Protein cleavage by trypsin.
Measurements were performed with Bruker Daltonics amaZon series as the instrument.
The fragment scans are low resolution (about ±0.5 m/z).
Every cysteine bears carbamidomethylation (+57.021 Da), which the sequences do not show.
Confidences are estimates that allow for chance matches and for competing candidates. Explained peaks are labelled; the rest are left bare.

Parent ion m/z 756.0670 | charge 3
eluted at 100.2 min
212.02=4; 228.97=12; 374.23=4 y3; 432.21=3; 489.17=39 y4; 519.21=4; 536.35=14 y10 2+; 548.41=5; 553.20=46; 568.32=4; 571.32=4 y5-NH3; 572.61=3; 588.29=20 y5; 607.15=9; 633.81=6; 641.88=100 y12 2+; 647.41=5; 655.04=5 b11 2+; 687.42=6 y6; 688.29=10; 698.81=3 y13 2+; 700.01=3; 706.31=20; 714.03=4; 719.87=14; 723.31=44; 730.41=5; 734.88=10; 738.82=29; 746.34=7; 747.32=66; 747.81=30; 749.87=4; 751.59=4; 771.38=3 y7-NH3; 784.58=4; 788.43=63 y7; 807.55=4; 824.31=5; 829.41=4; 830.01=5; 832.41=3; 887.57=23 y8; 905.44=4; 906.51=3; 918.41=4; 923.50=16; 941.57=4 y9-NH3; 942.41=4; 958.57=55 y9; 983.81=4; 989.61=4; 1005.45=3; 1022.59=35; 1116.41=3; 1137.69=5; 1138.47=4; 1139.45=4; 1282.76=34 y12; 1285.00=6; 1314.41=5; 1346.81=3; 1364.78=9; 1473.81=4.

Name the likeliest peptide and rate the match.
TRDNLRNNPNIAVTVVDLNK
Confidence: near certain

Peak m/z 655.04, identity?
Identity of m/z 655.04: b11 2+ - the first 11 residues (TRDNLRNNPNI), charge 2+.

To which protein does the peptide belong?
Pyridoxamine 5-phosphate oxidase-related FMN-binding protein (dsmv_3082, S7UTC6), residues 55 to 74.

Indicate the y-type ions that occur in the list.
y3, y4, y5, y6, y7, y8, y9, y10, y12 and y13.

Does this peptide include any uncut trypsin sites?
2 found, after R2 and R6.